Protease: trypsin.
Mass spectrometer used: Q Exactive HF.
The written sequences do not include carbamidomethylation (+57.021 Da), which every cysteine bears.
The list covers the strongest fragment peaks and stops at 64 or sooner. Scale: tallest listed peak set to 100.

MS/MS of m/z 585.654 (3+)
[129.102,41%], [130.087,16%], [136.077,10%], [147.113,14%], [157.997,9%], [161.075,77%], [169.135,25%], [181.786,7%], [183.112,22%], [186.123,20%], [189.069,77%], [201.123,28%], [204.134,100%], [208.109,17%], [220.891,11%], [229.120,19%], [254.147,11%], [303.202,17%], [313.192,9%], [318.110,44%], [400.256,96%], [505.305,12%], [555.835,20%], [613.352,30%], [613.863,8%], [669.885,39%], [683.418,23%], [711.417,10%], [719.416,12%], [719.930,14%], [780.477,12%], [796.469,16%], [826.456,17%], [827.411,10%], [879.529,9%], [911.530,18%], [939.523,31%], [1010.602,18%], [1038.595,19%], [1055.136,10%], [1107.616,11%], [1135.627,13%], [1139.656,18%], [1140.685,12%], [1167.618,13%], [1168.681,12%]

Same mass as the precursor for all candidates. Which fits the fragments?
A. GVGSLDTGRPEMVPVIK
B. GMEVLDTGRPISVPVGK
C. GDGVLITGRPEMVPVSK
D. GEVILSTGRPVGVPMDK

B - GMEVLDTGRPISVPVGK.

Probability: 99%
Annotated peaks:
y1	147.113
y2	204.134
y3	303.202
y4	400.256
y10²⁺	505.305
y11²⁺	555.835
y12²⁺	613.352
y13²⁺	669.885
y14²⁺	719.416
b2	189.069
b3	318.110
y1-H2O	129.102
y1-NH3	130.087
y2-H2O	186.123
a2	161.075
internal-IS-H2O	183.112
internal-IS	201.123
internal-PVG	254.147